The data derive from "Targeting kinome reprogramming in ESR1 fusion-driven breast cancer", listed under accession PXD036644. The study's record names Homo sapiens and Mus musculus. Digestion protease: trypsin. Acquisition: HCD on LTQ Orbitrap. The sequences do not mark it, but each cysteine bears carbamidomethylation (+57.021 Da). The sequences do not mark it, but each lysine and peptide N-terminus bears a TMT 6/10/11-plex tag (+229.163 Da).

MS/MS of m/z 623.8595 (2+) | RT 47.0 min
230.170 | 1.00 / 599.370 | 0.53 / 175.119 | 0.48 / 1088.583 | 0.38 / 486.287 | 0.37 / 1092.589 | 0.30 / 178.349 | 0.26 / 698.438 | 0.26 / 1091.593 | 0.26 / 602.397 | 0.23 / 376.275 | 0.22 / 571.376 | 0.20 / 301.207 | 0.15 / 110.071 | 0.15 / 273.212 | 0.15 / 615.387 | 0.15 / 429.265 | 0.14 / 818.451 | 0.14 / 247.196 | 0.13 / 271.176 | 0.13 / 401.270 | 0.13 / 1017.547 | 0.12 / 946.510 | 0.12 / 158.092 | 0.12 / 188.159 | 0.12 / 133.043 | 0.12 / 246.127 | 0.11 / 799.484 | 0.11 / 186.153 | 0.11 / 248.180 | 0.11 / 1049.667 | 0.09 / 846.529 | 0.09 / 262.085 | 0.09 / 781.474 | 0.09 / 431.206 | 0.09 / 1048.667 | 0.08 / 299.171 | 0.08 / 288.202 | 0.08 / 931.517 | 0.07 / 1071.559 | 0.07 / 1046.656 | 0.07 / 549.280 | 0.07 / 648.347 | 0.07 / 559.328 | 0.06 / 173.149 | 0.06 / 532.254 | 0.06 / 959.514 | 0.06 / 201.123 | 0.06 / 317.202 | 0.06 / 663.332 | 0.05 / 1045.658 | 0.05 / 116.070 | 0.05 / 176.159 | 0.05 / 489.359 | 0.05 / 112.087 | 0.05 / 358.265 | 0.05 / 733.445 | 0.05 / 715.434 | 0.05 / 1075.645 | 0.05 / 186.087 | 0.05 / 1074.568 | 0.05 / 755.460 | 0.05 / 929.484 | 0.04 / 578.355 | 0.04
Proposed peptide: AQGIVTCLR - 99%
PTMs: only the fixed ones
Calculated mass: 1245.7066 Da
Bonds covered: 8 of 8
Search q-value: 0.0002
Explained peaks:
175.119 y1
288.202 y2
549.280 y4
648.347 y5
818.451 y7
946.510 y8
301.207 b1
429.265 b2
486.287 b3
599.370 b4
698.438 b5
799.484 b6
959.514 b7
158.092 y1-17
271.176 y2-17
431.206 y3-17
532.254 y4-17
929.484 y8-17
781.474 b6-18
273.212 a1
401.270 a2
571.376 a4
931.517 a7
299.171 int(QGI)
112.087 immonium R-17
133.043 immonium C(cam)
230.170 whole tag